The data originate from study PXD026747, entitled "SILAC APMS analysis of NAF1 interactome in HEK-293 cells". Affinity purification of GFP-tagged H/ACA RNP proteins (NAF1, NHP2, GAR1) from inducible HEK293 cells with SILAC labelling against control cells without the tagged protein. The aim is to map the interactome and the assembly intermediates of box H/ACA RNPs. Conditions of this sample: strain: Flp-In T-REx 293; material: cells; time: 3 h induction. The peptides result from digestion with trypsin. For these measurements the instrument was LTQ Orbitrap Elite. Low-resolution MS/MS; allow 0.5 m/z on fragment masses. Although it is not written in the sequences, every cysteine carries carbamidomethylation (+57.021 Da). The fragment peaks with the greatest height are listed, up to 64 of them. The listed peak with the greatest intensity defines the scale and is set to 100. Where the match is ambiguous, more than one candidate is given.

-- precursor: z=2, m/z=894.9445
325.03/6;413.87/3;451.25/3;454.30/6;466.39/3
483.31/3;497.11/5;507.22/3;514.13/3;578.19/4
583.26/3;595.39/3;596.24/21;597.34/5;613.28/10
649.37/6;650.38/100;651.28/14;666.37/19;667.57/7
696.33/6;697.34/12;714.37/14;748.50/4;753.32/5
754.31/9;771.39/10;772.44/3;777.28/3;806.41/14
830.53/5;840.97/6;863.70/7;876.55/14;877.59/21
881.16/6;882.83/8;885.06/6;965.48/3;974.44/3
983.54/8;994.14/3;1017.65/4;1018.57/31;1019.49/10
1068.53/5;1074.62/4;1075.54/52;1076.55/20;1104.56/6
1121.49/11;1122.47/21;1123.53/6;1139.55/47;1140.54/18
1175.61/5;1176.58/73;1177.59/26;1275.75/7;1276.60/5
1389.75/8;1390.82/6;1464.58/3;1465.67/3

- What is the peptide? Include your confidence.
  GAEAANVTGPDGVPVEGSR[Label:13C(6)]
Estimated confidence: 0.99

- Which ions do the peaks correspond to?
  y4 at 454.30; y6 at 650.38; y8 at 806.41; y10 at 1018.57; y11 at 1075.54; y12 at 1176.58; y13 at 1275.75; y14 at 1389.75; b6 at 514.13; b7 at 613.28; b8 at 714.37; b9 at 771.39; b11 at 983.54; b13 at 1139.55; b16 at 1464.58; b6-NH3 at 497.11; b7-H2O at 595.39; b7-NH3 at 596.24; b8-H2O at 696.33; b8-NH3 at 697.34; b9-H2O at 753.32; b9-NH3 at 754.31; b11-H2O at 965.48; b13-H2O at 1121.49; b13-NH3 at 1122.47; b7-NH3 isotope at 597.34; y6 isotope at 651.28; b9 isotope at 772.44; y10 isotope at 1019.49; y11 isotope at 1076.55; b13-NH3 isotope at 1123.53; b13 isotope at 1140.54; y12 isotope at 1177.59; y13 isotope at 1276.60; y14 isotope at 1390.82; b16 isotope at 1465.67

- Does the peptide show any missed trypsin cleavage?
  The peptide contains none.